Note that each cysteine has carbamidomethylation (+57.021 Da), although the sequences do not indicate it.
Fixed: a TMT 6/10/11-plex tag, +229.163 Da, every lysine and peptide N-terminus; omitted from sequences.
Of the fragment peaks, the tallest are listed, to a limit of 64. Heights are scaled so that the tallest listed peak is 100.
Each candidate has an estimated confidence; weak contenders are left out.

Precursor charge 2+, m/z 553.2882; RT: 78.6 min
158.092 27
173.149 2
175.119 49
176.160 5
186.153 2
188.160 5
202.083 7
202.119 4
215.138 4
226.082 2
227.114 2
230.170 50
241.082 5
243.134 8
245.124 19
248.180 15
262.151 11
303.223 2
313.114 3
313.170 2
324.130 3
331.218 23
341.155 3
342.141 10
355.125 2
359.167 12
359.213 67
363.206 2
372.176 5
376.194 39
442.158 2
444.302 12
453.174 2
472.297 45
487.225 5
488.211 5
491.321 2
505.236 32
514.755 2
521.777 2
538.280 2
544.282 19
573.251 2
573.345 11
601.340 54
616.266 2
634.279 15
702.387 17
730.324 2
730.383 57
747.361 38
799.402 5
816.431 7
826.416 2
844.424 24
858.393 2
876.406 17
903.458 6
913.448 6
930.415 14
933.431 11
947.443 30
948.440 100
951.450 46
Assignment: EIEENSR
Estimated probability: 99%
Formula: C42[13C]4H77N12[15N]O18
Backbone bonds with an ion: 6 of 6
Measured neutral mass: 1104.562 Da
Residues the ladder does not order: none
Identified fragments:
m/z 175.119: y1
m/z 262.151: y2
m/z 376.194: y3
m/z 505.236: y4
m/z 634.279: y5
m/z 747.361: y6
m/z 359.213: b1
m/z 472.297: b2
m/z 601.340: b3
m/z 730.383: b4
m/z 844.424: b5
m/z 158.092: y1-NH3
m/z 245.124: y2-NH3
m/z 359.167: y3-NH3
m/z 487.225: y4-H2O
m/z 488.211: y4-NH3
m/z 616.266: y5-H2O
m/z 826.416: b5-H2O
m/z 913.448: b6-H2O
m/z 331.218: a1
m/z 444.302: a2
m/z 573.345: a3
m/z 702.387: a4
m/z 816.431: a5
m/z 544.282: parent-H2O++
m/z 202.083: internal NS
m/z 215.138: internal IE-CO
m/z 243.134: internal IE
m/z 372.176: internal IEE
m/z 230.170: cleaved tag

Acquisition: The sample derives from Homo sapiens. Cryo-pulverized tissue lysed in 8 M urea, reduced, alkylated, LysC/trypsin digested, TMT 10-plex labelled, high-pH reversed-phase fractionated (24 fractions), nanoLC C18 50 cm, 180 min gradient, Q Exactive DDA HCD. Experimental condition: material: lung tissue; clinical group: never-smoker lung adenocarcinoma without EGFR or ALK alteration; extract: tryptic peptides, high-pH reversed-phase fraction, global proteome; fraction: 21. The protein sample was treated with trypsin for digestion. Acquisition: HCD on Q Exactive.